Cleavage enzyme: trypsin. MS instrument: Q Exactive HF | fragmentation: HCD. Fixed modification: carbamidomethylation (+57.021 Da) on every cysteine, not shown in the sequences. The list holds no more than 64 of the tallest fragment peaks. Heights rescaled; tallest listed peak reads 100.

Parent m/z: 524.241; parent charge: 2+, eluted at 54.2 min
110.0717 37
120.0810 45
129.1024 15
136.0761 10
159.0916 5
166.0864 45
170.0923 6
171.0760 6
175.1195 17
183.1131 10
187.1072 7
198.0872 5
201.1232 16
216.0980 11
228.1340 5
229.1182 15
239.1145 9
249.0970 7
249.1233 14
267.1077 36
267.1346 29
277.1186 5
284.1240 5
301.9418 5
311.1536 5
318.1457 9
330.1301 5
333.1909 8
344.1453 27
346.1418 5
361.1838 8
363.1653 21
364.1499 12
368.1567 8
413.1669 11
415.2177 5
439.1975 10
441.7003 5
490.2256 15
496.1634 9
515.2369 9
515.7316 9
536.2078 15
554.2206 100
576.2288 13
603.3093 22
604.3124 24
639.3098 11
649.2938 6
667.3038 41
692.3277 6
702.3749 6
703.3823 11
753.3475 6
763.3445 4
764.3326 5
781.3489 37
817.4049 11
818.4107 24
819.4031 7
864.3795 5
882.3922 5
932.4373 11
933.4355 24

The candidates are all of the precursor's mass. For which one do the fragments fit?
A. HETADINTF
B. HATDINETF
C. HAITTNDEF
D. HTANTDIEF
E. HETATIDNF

Selected: A, HETADINTF.

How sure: almost certain
What each peak is: {"166.0864": "y1 +F", "267.1346": "y2 +T", "267.1077": "b2 +HE", "368.1567": "b3 +T", "439.1975": "b4 +A", "554.2206": "b5 +D", "667.3038": "b6 +I", "781.3489": "b7 +N", "882.3922": "b8 +T", "441.7003": "b8(2+)", "249.1233": "y2-H2O", "363.1653": "y3-H2O", "364.1499": "y3-NH3", "249.0970": "b2-H2O", "536.2078": "b5-H2O", "649.2938": "b6-H2O", "763.3445": "b7-H2O", "864.3795": "b8-H2O", "239.1145": "a2", "639.3098": "a6", "753.3475": "a7", "515.2369": "parent-H2O(2+)", "515.7316": "parent-NH3(2+)", "198.0872": "int. NT-H2O", "201.1232": "int. DI-CO", "216.0980": "int. NT", "228.1340": "int. IN", "229.1182": "int. DI", "110.0717": "immonium H", "120.0810": "immonium F"}